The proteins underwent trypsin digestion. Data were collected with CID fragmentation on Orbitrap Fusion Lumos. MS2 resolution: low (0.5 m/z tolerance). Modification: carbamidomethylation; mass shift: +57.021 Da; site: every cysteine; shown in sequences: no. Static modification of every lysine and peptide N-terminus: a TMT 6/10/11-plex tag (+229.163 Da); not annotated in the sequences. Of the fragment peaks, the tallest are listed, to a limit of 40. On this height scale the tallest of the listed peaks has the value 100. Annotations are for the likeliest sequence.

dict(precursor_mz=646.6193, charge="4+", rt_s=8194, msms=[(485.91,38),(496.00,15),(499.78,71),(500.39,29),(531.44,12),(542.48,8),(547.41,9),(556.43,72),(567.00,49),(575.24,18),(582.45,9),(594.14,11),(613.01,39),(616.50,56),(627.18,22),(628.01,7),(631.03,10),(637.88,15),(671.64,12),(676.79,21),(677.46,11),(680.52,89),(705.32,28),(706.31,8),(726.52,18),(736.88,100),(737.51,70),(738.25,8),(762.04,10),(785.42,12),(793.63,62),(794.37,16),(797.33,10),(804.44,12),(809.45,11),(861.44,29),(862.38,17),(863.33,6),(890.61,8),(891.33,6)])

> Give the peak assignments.
y(7)²⁺ (496.00), b(8)²⁺ (499.78), y(8)²⁺ (531.44), b(9)²⁺ (556.43), y(9)²⁺ (567.00), b(10)²⁺ (613.01), y(10)²⁺ (616.50), b(11)²⁺ (676.79), y(11)²⁺ (680.52), b(5) (705.32), b(5)+i (706.31), b(12)²⁺ (726.52), y(12)²⁺ (736.88), b(13)²⁺ (762.04), y(13)²⁺ (793.63), b(6) (804.44), b(7) (861.44), b(7)+i (862.38), y(15)²⁺ (890.61)

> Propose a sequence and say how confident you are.
TGSTEVGHLIQVAAGSSNLKR
Conf.: high
Other possibilities: none close

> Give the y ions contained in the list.
y7, y8, y9, y10, y11, y12, y13 and y15.